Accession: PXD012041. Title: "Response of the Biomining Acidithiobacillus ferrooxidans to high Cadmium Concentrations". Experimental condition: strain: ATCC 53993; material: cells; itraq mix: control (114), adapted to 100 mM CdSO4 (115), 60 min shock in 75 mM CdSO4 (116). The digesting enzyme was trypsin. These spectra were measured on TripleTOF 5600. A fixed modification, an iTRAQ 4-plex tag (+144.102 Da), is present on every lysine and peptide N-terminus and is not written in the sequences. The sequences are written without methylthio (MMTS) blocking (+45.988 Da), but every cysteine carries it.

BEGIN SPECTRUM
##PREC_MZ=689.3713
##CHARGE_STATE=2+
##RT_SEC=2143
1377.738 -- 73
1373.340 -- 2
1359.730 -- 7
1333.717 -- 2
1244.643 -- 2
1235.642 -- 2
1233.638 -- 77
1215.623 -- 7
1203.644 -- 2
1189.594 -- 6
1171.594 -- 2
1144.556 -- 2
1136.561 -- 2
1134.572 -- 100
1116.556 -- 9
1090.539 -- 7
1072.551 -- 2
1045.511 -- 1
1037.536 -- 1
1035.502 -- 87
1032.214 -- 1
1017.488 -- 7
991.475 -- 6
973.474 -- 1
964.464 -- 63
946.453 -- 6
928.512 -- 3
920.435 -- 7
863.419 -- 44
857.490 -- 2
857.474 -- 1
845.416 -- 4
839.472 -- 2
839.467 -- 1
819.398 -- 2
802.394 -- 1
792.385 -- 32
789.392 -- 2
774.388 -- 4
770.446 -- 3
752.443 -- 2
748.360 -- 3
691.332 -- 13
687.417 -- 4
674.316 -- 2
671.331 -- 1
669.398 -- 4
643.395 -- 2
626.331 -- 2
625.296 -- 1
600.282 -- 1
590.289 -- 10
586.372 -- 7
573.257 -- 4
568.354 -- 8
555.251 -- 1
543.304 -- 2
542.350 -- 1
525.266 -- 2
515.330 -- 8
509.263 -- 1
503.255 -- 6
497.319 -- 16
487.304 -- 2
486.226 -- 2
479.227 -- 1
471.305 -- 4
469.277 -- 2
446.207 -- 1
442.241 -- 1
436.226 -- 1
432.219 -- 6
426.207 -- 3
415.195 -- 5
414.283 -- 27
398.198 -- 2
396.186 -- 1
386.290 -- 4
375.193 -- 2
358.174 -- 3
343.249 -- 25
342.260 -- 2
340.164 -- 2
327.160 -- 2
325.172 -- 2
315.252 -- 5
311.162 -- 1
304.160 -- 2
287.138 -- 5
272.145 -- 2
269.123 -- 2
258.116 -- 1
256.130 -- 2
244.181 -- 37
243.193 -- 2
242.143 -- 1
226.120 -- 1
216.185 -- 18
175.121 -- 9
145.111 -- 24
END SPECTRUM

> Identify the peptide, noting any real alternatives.
VVATATTSAGAER
ID confidence: firm

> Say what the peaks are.
y1	175.121
a1	216.185
b1	244.181
y2-NH3	287.138
y2	304.160
a2	315.252
b2	343.249
y3-NH3	358.174
y3	375.193
a3	386.290
b3	414.283
y4-NH3	415.195
y4	432.219
y5-NH3	486.226
b4-H2O	497.319
y5	503.255
b4	515.330
b5-H2O	568.354
y6-NH3	573.257
b5	586.372
y6	590.289
b6-H2O	669.398
y7-NH3	674.316
b6	687.417
y7	691.332
b7-H2O	770.446
y8-H2O	774.388
y8	792.385
y9-H2O	845.416
b8-H2O	857.490
y9	863.419
b9-H2O	928.512
y10-H2O	946.453
y10	964.464
y11-H2O	1017.488
y11	1035.502
y12-H2O	1116.556
y12	1134.572
b12	1203.644
p	1377.738

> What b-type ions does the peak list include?
b1, b2, b3, b4, b5, b6 and b12.